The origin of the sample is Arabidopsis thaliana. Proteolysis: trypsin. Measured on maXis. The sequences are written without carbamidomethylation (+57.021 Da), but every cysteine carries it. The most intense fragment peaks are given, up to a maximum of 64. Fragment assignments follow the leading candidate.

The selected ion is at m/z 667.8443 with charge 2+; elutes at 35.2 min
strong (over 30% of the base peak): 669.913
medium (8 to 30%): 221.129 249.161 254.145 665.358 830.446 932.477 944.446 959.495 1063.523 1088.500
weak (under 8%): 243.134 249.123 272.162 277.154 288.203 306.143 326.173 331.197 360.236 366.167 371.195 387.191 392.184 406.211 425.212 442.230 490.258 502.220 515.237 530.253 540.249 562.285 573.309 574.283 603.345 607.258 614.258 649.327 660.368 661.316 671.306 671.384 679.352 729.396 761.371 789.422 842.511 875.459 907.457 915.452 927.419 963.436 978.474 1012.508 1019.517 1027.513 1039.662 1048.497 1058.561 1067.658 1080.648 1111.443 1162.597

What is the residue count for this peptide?
Peptide length = 13 residues.

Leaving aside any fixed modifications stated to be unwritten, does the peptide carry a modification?
Modifications to report: none.

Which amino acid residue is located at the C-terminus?
Residue: arginine (R).

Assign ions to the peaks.
288.20 -> y2, 490.26 -> y4, 603.35 -> y5, 660.37 -> y6, 875.46 -> y8, 932.48 -> y9, 1063.52 -> y10, 1162.60 -> y11, 272.16 -> b3, 915.45 -> y9-17, 254.15 -> b3-18

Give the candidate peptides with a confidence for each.
1) ATVMGSQGLSDIR (0.90)

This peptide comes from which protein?
UPF3 domain-containing protein (AN1_LOCUS3429, A0A654EFU7), residues 168 to 180 (shared; other genes: 1).

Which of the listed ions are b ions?
b3.